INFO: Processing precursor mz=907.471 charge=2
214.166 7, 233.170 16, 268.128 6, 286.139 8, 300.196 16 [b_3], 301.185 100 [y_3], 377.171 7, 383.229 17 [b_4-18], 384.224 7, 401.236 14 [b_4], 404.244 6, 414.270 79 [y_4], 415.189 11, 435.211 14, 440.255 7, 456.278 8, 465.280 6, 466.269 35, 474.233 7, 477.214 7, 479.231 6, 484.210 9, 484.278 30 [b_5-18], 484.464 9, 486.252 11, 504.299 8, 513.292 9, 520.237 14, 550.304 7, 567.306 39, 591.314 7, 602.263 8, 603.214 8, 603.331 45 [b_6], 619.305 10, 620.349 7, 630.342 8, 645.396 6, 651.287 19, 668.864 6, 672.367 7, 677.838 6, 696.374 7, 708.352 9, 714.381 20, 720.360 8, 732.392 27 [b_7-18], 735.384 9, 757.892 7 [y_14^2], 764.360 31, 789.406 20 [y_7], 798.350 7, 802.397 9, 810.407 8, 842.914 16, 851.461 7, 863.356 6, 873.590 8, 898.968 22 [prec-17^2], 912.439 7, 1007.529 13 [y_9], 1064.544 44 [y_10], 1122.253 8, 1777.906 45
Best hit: IVSTTTFGAFM(ox)EVLPGK
Confidence: 99%
Modified residues: oxidation on M11
Backbone bonds with an ion: 8 of 16
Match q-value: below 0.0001
Residues whose order the peaks leave open: I1-S3, A9-F10, M11-V13, P15-K17

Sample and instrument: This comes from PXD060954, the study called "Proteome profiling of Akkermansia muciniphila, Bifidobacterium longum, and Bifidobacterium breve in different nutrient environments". The origin of the sample is Akkermansia muciniphila ATCC BAA-835. The sample: strain: ATCC BAA-835; treatment: monoculture; medium: BHI base medium; material: cell pellet; time: 24 h. The proteins had been digested by trypsin. Data acquired on timsTOF Pro.